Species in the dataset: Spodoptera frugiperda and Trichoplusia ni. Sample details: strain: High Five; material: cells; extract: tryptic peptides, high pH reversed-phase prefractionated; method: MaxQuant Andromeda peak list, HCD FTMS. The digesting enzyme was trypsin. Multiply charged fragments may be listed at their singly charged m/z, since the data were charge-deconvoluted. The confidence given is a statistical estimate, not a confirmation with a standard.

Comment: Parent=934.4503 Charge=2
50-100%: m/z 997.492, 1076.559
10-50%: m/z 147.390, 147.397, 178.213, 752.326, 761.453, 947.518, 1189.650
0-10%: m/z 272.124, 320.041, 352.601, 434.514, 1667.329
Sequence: STTMEEIEGESIVVSTR
Posterior probability: 90%
Cleavages seen: 4 of 16
Precursor neutral mass: 1866.886 Da
Residues the ladder does not order: S1-E6, G9-E10, S11-R17
What each peak is: 272.12 = b3-H2O; 761.45 = y7; 947.52 = y9; 1076.56 = y10; 1189.65 = y11